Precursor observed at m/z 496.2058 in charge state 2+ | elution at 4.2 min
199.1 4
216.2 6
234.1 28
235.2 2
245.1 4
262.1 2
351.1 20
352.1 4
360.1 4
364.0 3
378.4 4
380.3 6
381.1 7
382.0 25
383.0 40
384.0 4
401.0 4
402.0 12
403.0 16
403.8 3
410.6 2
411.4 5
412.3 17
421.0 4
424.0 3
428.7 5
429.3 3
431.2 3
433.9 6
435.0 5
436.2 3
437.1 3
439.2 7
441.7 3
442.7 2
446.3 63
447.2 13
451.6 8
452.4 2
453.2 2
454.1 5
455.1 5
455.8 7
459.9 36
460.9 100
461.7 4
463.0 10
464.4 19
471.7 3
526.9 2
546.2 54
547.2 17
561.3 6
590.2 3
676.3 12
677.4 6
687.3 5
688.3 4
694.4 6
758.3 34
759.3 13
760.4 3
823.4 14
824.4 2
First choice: APM(+15.99)DDPDSK 0.99
Modified residues: oxidation on M3 | Chemical formula: C39H62N10O18S | Theoretical neutral mass: 990.3964 Da | Precursor mass error: +0.6 ppm | Backbone bonds with an ion: 6 of 8 | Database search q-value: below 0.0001 | Species: Homo sapiens | Order taken from the database: P6-D7, S8-K9
Identified fragments:
- 234.1: y2 +SK
- 446.3: y4 +PD
- 561.3: y5 +D
- 676.3: y6 +D
- 823.4: y7 +M(+15.99)
- 412.3: y7^2
- 460.9: y8^2 +P
- 431.2: b4
- 546.2: b5 +D
- 758.3: b7 +PD
- 216.2: y2-18
- 447.2: y4 iso1
- 547.2: b5 iso1
- 677.4: y6 iso1
- 759.3: b7 iso1
- 824.4: y7 iso1

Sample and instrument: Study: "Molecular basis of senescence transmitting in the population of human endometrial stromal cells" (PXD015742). Sample: Homo sapiens. Experimental condition: strain: endometrial stromal cells from menstrual blood; material: conditioned medium (secretome); treatment: sublethal H2O2 oxidative stress (senescent); time: 7 days after oxidative stress; medium: serum-free DMEM/F12, 16 h conditioning. Peptides were generated by digestion with trypsin. Acquisition was done on LTQ Orbitrap Velos. MS2 resolution: low (0.5 m/z tolerance).